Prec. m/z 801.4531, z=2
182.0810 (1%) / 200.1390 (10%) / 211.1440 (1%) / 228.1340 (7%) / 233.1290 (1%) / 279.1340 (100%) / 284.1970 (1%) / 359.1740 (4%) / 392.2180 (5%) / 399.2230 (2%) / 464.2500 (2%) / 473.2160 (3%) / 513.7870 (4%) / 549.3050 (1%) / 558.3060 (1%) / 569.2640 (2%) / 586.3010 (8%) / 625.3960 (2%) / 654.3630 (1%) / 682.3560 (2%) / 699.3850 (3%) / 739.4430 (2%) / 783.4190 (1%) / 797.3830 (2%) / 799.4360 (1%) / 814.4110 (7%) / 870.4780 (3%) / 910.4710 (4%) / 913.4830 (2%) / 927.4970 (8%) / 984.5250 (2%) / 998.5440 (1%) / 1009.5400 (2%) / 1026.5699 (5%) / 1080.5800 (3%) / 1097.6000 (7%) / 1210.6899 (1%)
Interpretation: NIMNLIDIVAIIPY
Est. probability: 50%
Not ruled out: NIMNIIDIVAIIPY 50%
Mass alone cannot separate the I and L versions.
Precursor neutral mass: 1600.892 Da
Ions assigned, assuming the first: y1 at 182.0810, y2 at 279.1340, y3 at 392.2180, b2 at 228.1340, b3 at 359.1740, b4 at 473.2160, b5 at 586.3010, b6 at 699.3850, b7 at 814.4110, b8 at 927.4970, b9 at 1026.5699, b10 at 1097.6000, b11 at 1210.6899, b6-NH3 at 682.3560, b7-NH3 at 797.3830, b8-NH3 at 910.4710, b9-NH3 at 1009.5400, b10-NH3 at 1080.5800, a2 at 200.1390, a5 at 558.3060, internal IP at 211.1440, internal IVA at 284.1970, internal DIVA at 399.2230

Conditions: In terms of species, the sample is from Mus musculus. Sample details: material: brain. Proteins were digested with trypsin. Instrument of acquisition: Q Exactive.